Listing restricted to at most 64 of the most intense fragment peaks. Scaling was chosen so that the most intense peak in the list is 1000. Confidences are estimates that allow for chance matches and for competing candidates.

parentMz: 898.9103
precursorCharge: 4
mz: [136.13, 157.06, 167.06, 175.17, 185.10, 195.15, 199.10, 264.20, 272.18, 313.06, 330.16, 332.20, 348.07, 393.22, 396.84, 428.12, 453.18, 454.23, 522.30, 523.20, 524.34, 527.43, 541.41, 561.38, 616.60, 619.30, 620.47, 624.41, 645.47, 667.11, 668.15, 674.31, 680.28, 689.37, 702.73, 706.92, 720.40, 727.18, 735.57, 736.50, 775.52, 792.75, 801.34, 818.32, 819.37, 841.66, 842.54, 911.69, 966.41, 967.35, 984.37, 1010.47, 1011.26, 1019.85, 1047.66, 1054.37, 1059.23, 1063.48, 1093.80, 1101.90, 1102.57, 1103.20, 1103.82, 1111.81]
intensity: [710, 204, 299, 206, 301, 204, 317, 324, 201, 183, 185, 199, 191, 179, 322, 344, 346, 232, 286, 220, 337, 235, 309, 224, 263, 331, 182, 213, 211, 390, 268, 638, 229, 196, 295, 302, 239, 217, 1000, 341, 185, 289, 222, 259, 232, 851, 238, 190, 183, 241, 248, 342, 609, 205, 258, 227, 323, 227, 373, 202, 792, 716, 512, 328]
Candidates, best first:
1. TPS(+79.97)PPEEPS(+79.97)PLPSPTAS(+79.97)PNHTLAPASPAPVRPR 60%
2. TPS(+79.97)PPEEPSPLPS(+79.97)PTAS(+79.97)PNHTLAPASPAPVRPR 15%
3. T(+79.97)PSPPEEPS(+79.97)PLPSPTAS(+79.97)PNHTLAPASPAPVRPR 10%
4. TPS(+79.97)PPEEPS(+79.97)PLPSPT(+79.97)ASPNHTLAPASPAPVRPR 5%
Positional isomers that this scan does not fully resolve.
Source protein: Amphiphysin (Amph, Q7TQF7)
Species: Mus musculus
Annotation (first sequence): y(1) 175.17, y(2) 272.18, y(3) 428.12, y(4) 527.43, y(4)(2+) 264.20, y(5) 624.41, y(7)(2+) 396.84, y(10) 1047.66, y(10)(2+) 524.34, y(13)(2+) 667.11, y(16)(3+) 561.38, y(19)(2+) 1010.47, y(19)(3+) 674.31, y(20)(2+) 1059.23, y(21)(2+) 1102.57, b(2) 199.10, b(6) 689.37, b(7) 818.32, y(1)-H2O 157.06, y(7)-NH3 775.52, b(3)-H2O 348.07, b(7)-H3PO4 720.40, b(9)-H3PO4 984.37, y(12)(2+) or y(17)(3+) 616.60, y(21)(3+) or y(14)(2+) 735.57, y(15)(2+) or y(7) 792.75

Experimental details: Organism(s): Mus musculus. Spectrometer: Orbitrap Fusion Lumos. Fragments were measured at unit resolution, so match them within 0.5 m/z.